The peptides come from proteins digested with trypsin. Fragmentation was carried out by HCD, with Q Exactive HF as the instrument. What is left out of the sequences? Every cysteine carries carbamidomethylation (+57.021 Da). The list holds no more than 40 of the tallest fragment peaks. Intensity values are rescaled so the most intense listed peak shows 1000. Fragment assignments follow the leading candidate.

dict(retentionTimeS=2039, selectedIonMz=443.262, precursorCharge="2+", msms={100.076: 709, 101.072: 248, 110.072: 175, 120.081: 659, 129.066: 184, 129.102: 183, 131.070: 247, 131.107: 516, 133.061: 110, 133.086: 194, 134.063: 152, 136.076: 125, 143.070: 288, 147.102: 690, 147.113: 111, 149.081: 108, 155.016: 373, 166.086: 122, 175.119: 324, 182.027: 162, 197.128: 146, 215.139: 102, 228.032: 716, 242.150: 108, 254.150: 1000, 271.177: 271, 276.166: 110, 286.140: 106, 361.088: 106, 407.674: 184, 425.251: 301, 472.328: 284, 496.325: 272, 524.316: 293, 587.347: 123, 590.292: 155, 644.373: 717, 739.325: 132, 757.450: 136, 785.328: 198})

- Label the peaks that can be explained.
  175.119 y1 +R, 472.328 y4 +LAL, 587.347 y5 +D, 644.373 y6 +G, 757.450 y7 +L, 129.066 b2 +GA, 242.150 b3 +L, 271.177 y2-NH3, 101.072 a2, 286.140 internal LGD

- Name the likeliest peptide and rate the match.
  1. GALGDLALR, probability 0.99

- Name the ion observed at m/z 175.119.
  It is y1 at m/z 175.119: the last residue (R), charge 1+.

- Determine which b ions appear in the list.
  b2 and b3.

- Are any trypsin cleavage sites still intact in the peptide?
  Zero missed sites.

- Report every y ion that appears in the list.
  y1, y4, y5, y6 and y7.